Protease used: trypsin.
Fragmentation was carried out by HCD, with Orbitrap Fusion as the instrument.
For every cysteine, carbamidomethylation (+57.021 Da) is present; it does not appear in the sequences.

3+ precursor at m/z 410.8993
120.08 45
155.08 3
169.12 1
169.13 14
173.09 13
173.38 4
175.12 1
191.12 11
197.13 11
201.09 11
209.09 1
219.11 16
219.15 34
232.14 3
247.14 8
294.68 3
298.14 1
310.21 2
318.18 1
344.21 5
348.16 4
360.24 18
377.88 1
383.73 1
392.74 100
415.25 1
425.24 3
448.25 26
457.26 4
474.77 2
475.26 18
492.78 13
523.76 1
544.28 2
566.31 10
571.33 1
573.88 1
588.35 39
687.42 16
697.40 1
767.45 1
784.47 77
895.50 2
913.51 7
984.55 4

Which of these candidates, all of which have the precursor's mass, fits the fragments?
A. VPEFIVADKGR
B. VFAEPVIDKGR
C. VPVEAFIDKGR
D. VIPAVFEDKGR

Choice B, VFAEPVIDKGR.

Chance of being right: 99%
Assigned peaks: 120.08 is imm. F, 169.13 is internal PV-CO, 173.09 is internal AE-CO, 175.12 is y1, 191.12 is internal FA-CO, 197.13 is internal PV, 201.09 is internal AE, 219.11 is internal FA, 219.15 is a2, 232.14 is y2, 247.14 is b2, 294.68 is y5(2+), 298.14 is internal AEP, 310.21 is internal PVI, 318.18 is b3, 344.21 is y6(2+), 348.16 is internal FAE, 360.24 is y3, 377.88 is y10(3+), 383.73 is y7-H2O(2+), 392.74 is y7(2+), 425.24 is internal PVID, 448.25 is y8-H2O(2+), 457.26 is y8(2+), 475.26 is y4, 492.78 is y9(2+), 544.28 is b5, 566.31 is y10(2+), 588.35 is y5, 687.42 is y6, 767.45 is y7-NH3, 784.47 is y7, 895.50 is y8-H2O, 913.51 is y8, 984.55 is y9